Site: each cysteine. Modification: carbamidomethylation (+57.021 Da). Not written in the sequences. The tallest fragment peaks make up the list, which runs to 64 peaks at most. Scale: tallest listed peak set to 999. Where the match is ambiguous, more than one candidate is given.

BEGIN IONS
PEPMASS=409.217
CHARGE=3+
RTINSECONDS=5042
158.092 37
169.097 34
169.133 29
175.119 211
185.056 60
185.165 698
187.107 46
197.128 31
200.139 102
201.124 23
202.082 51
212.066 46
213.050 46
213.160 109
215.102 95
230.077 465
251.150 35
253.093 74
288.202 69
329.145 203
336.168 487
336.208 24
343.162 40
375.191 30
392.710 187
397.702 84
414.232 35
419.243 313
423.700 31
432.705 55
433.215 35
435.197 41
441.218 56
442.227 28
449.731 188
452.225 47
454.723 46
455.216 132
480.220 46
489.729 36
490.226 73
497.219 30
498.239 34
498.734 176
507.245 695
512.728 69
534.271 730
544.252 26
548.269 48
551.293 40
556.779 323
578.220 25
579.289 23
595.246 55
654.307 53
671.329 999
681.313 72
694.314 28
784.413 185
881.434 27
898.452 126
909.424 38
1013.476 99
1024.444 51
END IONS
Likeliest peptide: LVDNLHDMLR
Confidence in the match: confident, 99%
PTMs: none | Monoisotopic mass: 1224.6285 Da | Matched intensity: 83% | Protein match: D-3-phosphoglycerate dehydrogenase (serA, O67741) | Order not fixed by the main ion series: none
Interpreted peaks: y1-NH3 = 158.092; y1 = 175.119; a2 = 185.165; internal-VD-CO = 187.107; internal-DN-CO = 202.082; b2 = 213.160; internal-VD = 215.102; internal-DN = 230.077; internal-LH = 251.150; internal-HD = 253.093; y2 = 288.202; internal-VDN = 329.145; y5++ = 336.168; internal-DNL = 343.162; y6++ = 392.710; a4 = 414.232; y3 = 419.243; y7-NH3++ = 441.218; b4 = 442.227; y7++ = 449.731; internal-DNLH = 480.220; internal-LHDM = 497.219; y8-H2O++ = 498.239; y8-NH3++ = 498.734; y8++ = 507.245; y4 = 534.271; y9-NH3++ = 548.269; y9++ = 556.779; y5-NH3 = 654.307; y5 = 671.329; y6 = 784.413; y7-NH3 = 881.434; y7 = 898.452; y8 = 1013.476

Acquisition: Material from Aquifex aeolicus was analysed. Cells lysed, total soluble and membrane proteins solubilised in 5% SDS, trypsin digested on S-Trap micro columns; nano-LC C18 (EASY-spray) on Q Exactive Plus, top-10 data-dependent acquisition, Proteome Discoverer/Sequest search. Recorded for this sample: strain: VF5; material: cells; medium: SME mineral medium with thiosulfate under H2/CO2; time: late exponential phase; extract: total protein extract (5% SDS), S-Trap digestion. The protease here was trypsin. Fragmentation by HCD.